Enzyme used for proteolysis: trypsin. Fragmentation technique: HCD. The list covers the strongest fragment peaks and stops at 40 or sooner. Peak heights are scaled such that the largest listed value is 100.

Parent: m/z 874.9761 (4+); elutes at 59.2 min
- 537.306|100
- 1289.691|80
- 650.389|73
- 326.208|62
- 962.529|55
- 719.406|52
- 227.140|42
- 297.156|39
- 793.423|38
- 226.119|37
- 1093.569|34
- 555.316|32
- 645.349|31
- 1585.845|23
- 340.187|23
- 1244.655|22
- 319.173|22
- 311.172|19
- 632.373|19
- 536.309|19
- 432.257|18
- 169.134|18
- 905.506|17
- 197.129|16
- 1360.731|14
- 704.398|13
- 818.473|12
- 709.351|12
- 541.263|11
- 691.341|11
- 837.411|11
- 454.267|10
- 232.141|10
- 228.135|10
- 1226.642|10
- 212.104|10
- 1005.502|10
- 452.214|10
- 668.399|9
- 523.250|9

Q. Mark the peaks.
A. y2+ +GR (232.141) | y3+ +S (319.173) | y4+ +I (432.257) | y6+ +SL (632.373) | y7+ +S (719.406) | y8+ +V (818.473) | y9+ +S (905.506) | y10+ +G (962.529) | y11+ +M (1093.569) | y13+ +PV (1289.691) | y13++ (645.349) | y14+ +A (1360.731) | y16+ +PQ (1585.845) | y16++ (793.423) | b2+ +(+42.01)-AI (227.140) | b3+ +V (326.208) | b4+ +Q (454.267) | b5+ +T (555.316) | b6+ +L (668.399) | b5-H2O+ (537.306) | b6-H2O+ (650.389) | internal-PV-CO (169.134) | internal-PV (197.129) | internal-PQ (226.119) | internal-VQ (228.135) | internal-APQ (297.156) | internal-PLE (340.187) | internal-PVPLE (536.309) | internal-PEAATA (541.263)

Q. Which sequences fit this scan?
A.
#1 (+42.01)-AIVQTLPVPLEPAPEAATAPQAPVMGSVSSLISGR: 99%

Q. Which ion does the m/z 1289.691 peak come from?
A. It is y13+ at m/z 1289.691: the last 13 residues (PVMGSVSSLISGR), charge 1+.

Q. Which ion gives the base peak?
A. It is b5-H2O+ at m/z 537.306: the first 5 residues (AIVQT), charge 1+ after loss of water.

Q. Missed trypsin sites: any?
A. Count: 0.